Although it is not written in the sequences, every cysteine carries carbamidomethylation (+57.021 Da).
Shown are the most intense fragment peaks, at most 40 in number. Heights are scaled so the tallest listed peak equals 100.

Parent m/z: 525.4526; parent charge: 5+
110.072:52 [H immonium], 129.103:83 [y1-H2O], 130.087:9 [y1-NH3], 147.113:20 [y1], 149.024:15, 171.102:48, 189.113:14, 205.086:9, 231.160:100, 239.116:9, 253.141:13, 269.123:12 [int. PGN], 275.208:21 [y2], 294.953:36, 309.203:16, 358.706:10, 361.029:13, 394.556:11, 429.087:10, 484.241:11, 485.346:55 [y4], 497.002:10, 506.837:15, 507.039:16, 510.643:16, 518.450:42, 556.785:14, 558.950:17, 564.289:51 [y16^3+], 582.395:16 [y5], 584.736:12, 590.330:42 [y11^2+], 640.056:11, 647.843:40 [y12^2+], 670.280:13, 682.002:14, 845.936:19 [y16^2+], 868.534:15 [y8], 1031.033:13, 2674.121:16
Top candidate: NNHTNGTGHPGNQDSSHTQGPPLKK (0.90)
Modified residues: none
Precursor error: -0.7 ppm
Explained intensity: 45%
From protein: Cyclin-dependent kinase 8 (CDK8, P49336)
Location: 379-403
Protein's organism: Homo sapiens
Order not fixed by the main ion series: N1-H9, P10-Q13, S15-H17, T18-G20, P22-L23

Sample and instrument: The sample was obtained from Homo sapiens. The technique used to fragment the peptides was HCD.